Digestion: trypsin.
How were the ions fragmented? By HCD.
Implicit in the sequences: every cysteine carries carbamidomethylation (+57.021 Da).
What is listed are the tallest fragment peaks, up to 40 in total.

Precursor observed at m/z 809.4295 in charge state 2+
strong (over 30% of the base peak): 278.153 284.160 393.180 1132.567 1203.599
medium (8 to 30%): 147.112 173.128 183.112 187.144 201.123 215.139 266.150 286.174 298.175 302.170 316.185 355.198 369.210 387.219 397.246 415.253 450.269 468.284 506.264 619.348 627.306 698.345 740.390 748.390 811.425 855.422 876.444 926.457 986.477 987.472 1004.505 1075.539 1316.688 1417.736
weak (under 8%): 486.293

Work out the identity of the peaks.
y1 +K = 147.112 | y2 +M = 278.153 | y3 +N[Deamidated] = 393.180 | y4 +L = 506.264 | y5 +L = 619.348 | y6 +E = 748.390 | y7 +Q = 876.444 | y8 +Q = 1004.505 | y9 +A = 1075.539 | y10 +G = 1132.567 | y11 +A = 1203.599 | y12 +L = 1316.688 | y13 +T = 1417.736 | b2 +VT = 201.123 | b3 +T = 302.170 | b4 +L = 415.253 | b5 +A = 486.293 | y8-NH3 = 987.472 | b2-H2O = 183.112 | b3-H2O = 284.160 | b4-H2O = 397.246 | b5-H2O = 468.284 | a2 = 173.128 | internal TL-CO = 187.144 | internal TL = 215.139 | internal TLA = 286.174 | internal TTL-H2O = 298.175 | internal TTL = 316.185

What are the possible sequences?
VTTLAGAQQELLN[Deamidated]MK
Conf.: very strong, 99%
Lower-ranked matches: none

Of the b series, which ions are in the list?
b2, b3, b4 and b5.